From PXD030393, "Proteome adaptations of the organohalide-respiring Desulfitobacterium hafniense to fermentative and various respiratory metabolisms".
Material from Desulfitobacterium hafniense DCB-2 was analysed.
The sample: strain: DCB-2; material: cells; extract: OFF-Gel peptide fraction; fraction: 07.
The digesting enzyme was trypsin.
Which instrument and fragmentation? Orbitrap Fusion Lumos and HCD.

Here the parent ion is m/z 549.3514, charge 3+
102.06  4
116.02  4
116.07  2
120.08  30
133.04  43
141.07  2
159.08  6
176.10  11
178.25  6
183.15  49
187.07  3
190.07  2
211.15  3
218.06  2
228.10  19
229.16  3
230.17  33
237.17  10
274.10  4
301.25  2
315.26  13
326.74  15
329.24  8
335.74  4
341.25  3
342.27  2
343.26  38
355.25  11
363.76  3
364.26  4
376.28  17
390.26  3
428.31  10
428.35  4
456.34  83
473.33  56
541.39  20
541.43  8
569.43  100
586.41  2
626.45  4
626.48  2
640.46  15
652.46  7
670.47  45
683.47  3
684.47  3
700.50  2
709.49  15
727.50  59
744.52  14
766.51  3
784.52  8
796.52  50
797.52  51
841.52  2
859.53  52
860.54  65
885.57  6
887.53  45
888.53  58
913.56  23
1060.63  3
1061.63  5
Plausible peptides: {"[TMT6plex]-VVLVSGEFIPK[TMT6plex]": "99%"}
Mods: a TMT 6/10/11-plex tag on the N-terminus and a TMT 6/10/11-plex tag on K11 | Elemental formula: C73[13C]8H134N14[15N]2O19 | Calculated monoisotopic mass: 1645.0220 Da | Explained intensity: 28% | Cleavages seen: 10 of 10 | Order not fixed by the main ion series: none
What each peak is: y1 = 376.28, y2 = 473.33, y2^2 = 237.17, y3 = 586.41, b1 = 329.24, b2 = 428.31, b3 = 541.39, b4 = 640.46, b5 = 727.50, b6 = 784.52, b7 = 913.56, b8 = 1060.63, b5-H2O = 709.49, b6-H2O = 766.51, a1 = 301.25, a7 = 885.57, internal-SGE = 274.10, immonium E = 102.06, immonium F = 120.08, whole tag = 230.17